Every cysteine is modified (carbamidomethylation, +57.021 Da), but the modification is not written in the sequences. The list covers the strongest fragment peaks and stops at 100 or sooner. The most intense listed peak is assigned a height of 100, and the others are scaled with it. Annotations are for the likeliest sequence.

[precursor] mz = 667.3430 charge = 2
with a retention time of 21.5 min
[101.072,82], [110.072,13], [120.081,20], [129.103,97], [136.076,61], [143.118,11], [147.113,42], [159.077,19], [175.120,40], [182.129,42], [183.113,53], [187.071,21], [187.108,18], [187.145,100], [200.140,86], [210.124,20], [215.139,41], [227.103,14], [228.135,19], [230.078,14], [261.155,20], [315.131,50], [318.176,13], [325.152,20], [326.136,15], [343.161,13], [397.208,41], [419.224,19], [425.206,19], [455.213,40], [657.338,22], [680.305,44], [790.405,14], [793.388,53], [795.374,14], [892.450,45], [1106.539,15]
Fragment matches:
y_1 147.11
y_2 261.16
y_3 318.18
y_4 419.22
y_6 680.31
y_7 793.39
y_8 892.45
y_10 1106.54
b_2 228.14
b_3 343.16
y_1-H2O 129.10
b_2-H2O 210.12
b_3-H2O 325.15
b_3-NH3 326.14
b_4-NH3 425.21
a_1 101.07
a_2 200.14
int. TG 159.08
int. IT-CO 187.15
int. IT 215.14
ID: QVDVVITCTGNK
Conf.: very strong, 99%
Other candidates: none
Mods: only the fixed ones; Elemental formula: C55H96N16O20S; Calculated monoisotopic mass: 1332.6708 Da; Precursor mass error: +0.5 ppm; Share of listed intensity explained: 62%; Bond coverage: 9 of 11; Protein match: S-adenosylhomocysteine hydrolase-like protein 1 (Ahcyl1, Q80SW1); Taxon: Mus musculus; Precursor neutral mass: 1332.671 Da; Order taken from the database: Q1-V2, T7-C8

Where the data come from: The biological material was derived from Mus musculus. Peptides were generated by digestion with trypsin. The experiment used Q Exactive as its mass spectrometer.